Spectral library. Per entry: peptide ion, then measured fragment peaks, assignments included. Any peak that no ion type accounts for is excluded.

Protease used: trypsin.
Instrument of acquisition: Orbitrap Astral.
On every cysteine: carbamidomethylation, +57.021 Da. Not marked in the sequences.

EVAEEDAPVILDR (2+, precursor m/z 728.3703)
175.119(56%) (y1)
201.087(70%) (AE internal)
201.123(99%) (a2)
229.117(81%) (b2)
282.144(44%) (b3-H2O)
403.230(45%) (y3)
712.434(100%) (y6)
783.471(51%) (y7)
898.497(70%) (y8)
1027.544(100%) (y9)
1227.618(66%) (y11)
Estimated confidence: very strong

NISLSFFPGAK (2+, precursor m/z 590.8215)
120.081(21%) (immonium F)
129.102(20%) (y1-H2O)
147.112(18%) (y1)
200.139(100%) (a2)
228.134(43%) (b2)
372.223(52%) (y4)
753.393(15%) (y7)
866.476(18%) (y8)
953.508(43%) (y9)
Estimated confidence: very strong